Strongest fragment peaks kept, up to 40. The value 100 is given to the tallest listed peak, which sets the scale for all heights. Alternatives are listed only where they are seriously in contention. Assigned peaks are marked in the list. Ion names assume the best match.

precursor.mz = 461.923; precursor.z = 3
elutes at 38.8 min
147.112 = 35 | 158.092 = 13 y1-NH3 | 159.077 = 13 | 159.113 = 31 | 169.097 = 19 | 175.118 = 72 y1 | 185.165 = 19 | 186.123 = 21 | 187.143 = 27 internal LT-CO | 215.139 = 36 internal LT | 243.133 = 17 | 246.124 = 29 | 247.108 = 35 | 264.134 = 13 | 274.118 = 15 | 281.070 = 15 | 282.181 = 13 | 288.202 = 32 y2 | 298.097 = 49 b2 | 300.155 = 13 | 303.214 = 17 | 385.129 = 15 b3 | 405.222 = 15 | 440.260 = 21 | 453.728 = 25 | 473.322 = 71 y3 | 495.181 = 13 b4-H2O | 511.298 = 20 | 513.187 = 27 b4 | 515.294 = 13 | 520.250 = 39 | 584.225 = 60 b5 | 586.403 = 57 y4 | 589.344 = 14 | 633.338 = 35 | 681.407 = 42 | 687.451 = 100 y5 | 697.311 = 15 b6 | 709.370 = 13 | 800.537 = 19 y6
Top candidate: C(cam)HSQALTIK(cam)LR
ID confidence: 90%
Formula: C58H102N20O17S
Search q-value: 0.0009
Precursor neutral mass: 1382.747 Da
Order not shown by the fragments: C1-H2

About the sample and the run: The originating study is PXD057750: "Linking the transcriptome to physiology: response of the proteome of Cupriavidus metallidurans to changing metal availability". Organism of origin: Cupriavidus metallidurans CH34. Sample details: medium: Tris-buffered mineral salt medium with sodium gluconate. The digest was prepared with trypsin. Instrument used: Orbitrap Exploris 480. Fragmentation used: HCD.